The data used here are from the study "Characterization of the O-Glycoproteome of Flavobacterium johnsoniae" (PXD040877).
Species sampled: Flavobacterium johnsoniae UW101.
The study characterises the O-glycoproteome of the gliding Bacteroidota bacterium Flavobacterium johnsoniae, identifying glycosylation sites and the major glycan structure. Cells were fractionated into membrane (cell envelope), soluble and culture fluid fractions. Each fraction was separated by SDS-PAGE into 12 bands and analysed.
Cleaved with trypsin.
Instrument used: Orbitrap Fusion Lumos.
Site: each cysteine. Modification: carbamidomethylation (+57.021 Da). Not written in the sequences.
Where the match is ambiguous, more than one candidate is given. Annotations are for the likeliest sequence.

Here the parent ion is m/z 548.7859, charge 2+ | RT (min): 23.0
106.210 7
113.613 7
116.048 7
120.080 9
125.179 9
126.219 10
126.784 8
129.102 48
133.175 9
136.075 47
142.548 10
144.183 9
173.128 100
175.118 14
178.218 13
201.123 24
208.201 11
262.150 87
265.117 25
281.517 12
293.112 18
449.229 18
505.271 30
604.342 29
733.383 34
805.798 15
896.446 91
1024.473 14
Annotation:
ion	m/z
y1 +R	175.12
y2 +S	262.15
y4 +KD	505.27
y5 +V	604.34
y6 +E	733.38
y7 +Y	896.45
b2 +SI	201.12
a2	173.13
int. YE-CO	265.12
int. YE	293.11
immonium Y	136.08
Match: SIYEVKDSR 0.99
Chemical formula: C47H77N13O17
Calculated mass: 1095.5560 Da
Explained intensity: 70%
Bonds covered: 6 of 8
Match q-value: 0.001
Protein match: Dihydroorotate dehydrogenase (quinone) (pyrD, A5FHT2)
Position in protein: 41-49
Species: Flavobacterium johnsoniae
Neutral mass: 1095.557 Da